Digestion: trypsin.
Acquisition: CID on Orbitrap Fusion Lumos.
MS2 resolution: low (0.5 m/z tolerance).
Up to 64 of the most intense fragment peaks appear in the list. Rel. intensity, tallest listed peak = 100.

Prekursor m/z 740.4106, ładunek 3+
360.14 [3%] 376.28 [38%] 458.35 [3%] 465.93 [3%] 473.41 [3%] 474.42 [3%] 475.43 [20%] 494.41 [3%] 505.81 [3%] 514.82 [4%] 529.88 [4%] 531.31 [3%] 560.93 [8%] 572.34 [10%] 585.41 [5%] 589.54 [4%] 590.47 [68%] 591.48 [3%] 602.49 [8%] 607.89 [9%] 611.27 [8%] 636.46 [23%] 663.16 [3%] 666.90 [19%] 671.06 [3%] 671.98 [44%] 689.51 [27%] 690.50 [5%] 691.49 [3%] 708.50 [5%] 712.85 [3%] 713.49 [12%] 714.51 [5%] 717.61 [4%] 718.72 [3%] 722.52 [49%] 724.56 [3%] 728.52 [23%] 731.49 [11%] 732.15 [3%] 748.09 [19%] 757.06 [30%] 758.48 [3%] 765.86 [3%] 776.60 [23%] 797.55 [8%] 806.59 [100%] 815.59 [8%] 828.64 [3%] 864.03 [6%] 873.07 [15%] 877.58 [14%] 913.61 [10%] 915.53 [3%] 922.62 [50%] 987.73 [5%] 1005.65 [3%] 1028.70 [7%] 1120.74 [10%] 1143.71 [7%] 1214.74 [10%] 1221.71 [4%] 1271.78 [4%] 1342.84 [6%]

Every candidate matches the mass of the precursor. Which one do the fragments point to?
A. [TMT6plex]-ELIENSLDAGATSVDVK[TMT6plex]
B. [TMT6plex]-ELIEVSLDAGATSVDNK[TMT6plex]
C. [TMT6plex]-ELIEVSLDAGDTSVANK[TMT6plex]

A: [TMT6plex]-ELIENSLDAGATSVDVK[TMT6plex].

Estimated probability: 99%
Labelled peaks:
376.28	y1
475.43	y2
494.41	y8-H2O 2+
529.88	y9-H2O 2+
572.34	b8 2+ or y3-H2O
585.41	b3
590.47	y3
591.48	y3 isotope
607.89	b9 2+
636.46	b10 2+
671.98	b11 2+
689.51	y4
690.50	y4 isotope
713.49	b12-H2O 2+
722.52	b12 2+
757.06	b13-H2O 2+
758.48	y5-H2O
776.60	y5
806.59	b14-H2O 2+
815.59	b14 2+
828.64	b5
864.03	b15-H2O 2+
873.07	b15 2+
877.58	y6
913.61	b16-H2O 2+
915.53	b6
922.62	b16 2+
1005.65	y8
1028.70	b7
1143.71	b8
1214.74	b9
1271.78	b10
1342.84	b11